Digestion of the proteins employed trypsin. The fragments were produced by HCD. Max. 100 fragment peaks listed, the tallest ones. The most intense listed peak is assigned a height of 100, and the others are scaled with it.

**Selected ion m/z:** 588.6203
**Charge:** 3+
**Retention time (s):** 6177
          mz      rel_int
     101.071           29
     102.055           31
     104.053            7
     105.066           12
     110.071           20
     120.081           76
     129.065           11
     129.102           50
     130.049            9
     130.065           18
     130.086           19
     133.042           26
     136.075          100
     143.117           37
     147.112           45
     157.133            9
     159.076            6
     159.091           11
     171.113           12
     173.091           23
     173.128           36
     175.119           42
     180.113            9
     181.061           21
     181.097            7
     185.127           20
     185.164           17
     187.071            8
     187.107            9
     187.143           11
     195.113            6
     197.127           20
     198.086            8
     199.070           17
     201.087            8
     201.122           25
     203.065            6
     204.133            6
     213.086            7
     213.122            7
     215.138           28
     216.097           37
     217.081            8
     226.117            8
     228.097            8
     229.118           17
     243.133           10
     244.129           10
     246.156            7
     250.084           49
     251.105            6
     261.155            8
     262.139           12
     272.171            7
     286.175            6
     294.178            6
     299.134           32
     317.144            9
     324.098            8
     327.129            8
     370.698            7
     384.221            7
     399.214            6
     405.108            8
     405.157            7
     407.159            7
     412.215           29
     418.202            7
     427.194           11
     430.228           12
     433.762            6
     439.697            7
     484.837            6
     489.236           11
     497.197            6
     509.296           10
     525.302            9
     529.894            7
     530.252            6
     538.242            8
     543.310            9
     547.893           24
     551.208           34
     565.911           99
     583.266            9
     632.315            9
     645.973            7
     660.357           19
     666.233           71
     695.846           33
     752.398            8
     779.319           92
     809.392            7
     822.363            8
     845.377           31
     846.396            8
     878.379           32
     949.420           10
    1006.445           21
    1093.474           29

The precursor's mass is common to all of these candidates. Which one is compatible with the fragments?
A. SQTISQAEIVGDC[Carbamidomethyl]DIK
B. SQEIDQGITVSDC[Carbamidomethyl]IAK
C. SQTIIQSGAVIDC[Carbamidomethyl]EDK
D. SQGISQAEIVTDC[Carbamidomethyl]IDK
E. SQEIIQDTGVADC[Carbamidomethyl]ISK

Answer: C
How many b and y ions match? 4 for A, 2 for B, 14 for C, 3 for D and 2 for E.

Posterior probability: 99%
Annotated peaks:
101.071 immonium Q
102.055 immonium E
129.102 y1-H2O
130.086 y1-NH3
133.042 immonium C(cam)
147.112 y1
198.086 b2-H2O
199.070 b2-NH3
216.097 b2
244.129 y2-H2O
262.139 y2
299.134 b3-H2O
317.144 b3
412.215 b4-H2O
430.228 b4
439.697 y7++
525.302 b5-H2O
538.242 y10-H2O++
543.310 b5
551.208 y4
666.233 y5
779.319 y6
878.379 y7
949.420 y8
1006.445 y9
1093.474 y10